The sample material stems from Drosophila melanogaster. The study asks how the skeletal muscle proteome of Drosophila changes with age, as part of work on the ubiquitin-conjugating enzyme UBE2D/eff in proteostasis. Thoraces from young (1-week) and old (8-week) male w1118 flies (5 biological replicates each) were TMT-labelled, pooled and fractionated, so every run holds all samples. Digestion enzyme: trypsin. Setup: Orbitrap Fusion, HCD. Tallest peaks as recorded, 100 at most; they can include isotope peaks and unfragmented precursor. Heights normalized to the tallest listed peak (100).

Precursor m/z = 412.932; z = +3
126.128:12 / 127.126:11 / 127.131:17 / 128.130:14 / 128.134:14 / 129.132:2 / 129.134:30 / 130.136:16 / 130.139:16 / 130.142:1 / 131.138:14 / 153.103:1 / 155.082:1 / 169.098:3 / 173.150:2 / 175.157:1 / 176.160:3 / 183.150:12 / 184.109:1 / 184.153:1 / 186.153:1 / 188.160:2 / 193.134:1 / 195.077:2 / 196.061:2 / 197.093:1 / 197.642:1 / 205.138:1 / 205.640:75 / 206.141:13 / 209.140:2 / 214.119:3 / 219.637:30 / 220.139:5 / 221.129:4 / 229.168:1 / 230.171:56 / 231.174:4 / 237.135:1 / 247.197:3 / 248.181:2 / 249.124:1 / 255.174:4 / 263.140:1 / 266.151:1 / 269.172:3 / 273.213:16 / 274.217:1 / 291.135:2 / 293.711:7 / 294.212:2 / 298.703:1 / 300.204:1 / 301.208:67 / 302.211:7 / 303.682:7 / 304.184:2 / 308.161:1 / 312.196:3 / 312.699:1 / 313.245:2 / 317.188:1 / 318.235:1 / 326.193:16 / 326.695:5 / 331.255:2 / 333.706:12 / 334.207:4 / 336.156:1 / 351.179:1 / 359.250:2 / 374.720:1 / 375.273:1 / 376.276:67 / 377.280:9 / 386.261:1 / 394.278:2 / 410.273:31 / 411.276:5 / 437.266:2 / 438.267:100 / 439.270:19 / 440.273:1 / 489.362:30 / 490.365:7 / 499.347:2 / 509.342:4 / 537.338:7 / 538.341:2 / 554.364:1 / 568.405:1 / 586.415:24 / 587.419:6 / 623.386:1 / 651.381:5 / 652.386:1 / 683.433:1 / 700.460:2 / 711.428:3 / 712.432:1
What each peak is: 126.128 reporter, 127.126 reporter, 127.131 reporter, 128.130 reporter, 128.134 reporter, 129.132 reporter, 129.134 reporter, 130.136 reporter, 130.139 reporter, 130.142 reporter, 131.138 reporter, 209.140 int. HV-CO, 214.119 int. VN, 219.637 b2²⁺, 220.139 b2²⁺+i, 230.171 cleaved tag, 231.174 cleaved tag+i, 237.135 int. HV, 269.172 b3²⁺, 273.213 a1, 274.217 a1+i, 293.711 y3²⁺, 294.212 y3²⁺+i, 301.208 b1, 302.211 b1+i, 317.188 b4-H2O²⁺, 326.193 b4²⁺, 326.695 b4²⁺+i, 351.179 int. HVN, 359.250 y1-NH3, 374.720 b5²⁺, 376.276 y1, 377.280 y1+i, 410.273 a2, 411.276 a2+i, 438.267 b2, 439.270 b2+i, 440.273 b2+2i, 489.362 y2, 490.365 y2+i, 509.342 a3, 537.338 b3, 538.341 b3+i, 568.405 y3-H2O, 586.415 y3, 587.419 y3+i, 623.386 a4, 651.381 b4, 652.386 b4+i, 683.433 y4-NH3, 700.460 y4
Putative peptide: [TMT6plex]-AHVNPLK[TMT6plex]
Posterior probability: 0.99
Monoisotopic mass: 1235.7756 Da
Share of listed intensity explained: 78%
Protein match: Amidophosphoribosyltransferase (Prat2, Q967S0)
Species: Drosophila melanogaster
Neutral mass: 1235.774 Da
Stretches of unproven order: none